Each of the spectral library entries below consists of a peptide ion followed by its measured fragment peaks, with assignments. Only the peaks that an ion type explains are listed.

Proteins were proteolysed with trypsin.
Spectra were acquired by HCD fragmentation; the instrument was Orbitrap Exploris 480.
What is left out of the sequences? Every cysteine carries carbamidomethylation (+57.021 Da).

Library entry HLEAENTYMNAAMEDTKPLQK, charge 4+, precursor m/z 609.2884
1160.588[13.3%] [y10+]
1089.563[15.5%] [y9+]
958.509[21.2%] [y8+]
829.482[14.6%] [y7+]
795.362[35.0%] [b7+]
777.350[17.6%] [b7-H2O+]
739.364[20.4%] [y13++ isotope]
738.860[18.1%] [y13++]
694.313[25.2%] [b6+]
580.270[25.2%] [b5+]
485.306[31.4%] [y4+]
451.229[13.2%] [b4+]
251.150[12.7%] [b2+]
147.113[17.4%] [y1+]
136.075[100.0%] [imm. Y]
129.102[21.9%] [y1-H2O+]
104.053[34.5%] [imm. M]
102.055[10.9%] [imm. E]
Reliability: 99%

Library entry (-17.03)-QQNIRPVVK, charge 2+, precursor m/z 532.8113
918.513[51.3%] [b8+]
890.521[25.3%] [a8+]
819.449[44.6%] [b7+]
791.454[12.5%] [a7+]
623.325[18.8%] [b5+]
598.405[14.4%] [y5+]
442.302[9.4%] [y4+]
354.139[13.2%] [b3+]
246.181[19.0%] [y2+]
147.113[83.9%] [y1+]
130.086[34.7%] [y1-NH3+]
129.102[100.0%] [y1-H2O+]
101.071[9.3%] [imm. Q]
Reliability: 99%